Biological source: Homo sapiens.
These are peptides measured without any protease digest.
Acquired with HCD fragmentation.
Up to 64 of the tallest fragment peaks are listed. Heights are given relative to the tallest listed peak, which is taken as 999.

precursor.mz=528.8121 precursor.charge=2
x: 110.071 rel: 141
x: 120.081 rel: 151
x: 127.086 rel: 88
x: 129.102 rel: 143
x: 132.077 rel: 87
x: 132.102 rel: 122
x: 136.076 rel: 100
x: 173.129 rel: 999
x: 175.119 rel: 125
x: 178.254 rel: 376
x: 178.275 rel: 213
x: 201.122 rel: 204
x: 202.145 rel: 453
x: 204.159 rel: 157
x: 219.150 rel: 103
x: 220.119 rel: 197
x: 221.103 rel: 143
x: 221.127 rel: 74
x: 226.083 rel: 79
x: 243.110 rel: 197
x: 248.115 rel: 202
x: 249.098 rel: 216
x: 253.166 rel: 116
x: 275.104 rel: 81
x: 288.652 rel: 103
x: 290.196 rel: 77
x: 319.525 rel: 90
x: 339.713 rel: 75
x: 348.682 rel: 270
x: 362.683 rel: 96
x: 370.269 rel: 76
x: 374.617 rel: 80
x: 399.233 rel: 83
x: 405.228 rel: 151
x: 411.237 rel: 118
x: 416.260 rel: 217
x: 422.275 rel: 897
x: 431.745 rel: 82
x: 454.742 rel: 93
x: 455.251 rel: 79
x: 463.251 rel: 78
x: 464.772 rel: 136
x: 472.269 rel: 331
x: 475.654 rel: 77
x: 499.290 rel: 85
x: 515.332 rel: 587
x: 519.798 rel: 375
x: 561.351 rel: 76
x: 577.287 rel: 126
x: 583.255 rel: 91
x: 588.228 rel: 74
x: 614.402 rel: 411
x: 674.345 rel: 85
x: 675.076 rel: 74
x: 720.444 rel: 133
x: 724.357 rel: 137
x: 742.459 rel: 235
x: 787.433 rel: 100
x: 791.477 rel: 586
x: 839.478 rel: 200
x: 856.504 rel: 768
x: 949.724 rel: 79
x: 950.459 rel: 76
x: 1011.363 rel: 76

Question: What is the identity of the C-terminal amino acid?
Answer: R, arginine.

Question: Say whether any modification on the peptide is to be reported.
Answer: No, there is none to report.

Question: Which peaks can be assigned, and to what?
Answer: 175.119 y1 +R; 416.260 y3 +QL; 515.332 y4 +V; 614.402 y5 +V; 742.459 y6 +Q; 856.504 y7 +N; 201.122 b2 +SI; 399.233 y3-NH3; 839.478 y7-NH3; 173.129 a2

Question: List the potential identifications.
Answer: {"SINQVVQLR": 0.99}

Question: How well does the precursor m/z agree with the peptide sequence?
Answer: Computed m/z 528.8116, giving +0.9 ppm error.

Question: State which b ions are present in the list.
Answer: b2.

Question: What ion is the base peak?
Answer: m/z 173.129 is identified as a2, representing the first 2 residues (SI), charge 1+, minus CO.

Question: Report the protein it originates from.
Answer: DNA-directed RNA polymerase II subunit RPB1 (POLR2A, P24928), residues 882 to 890.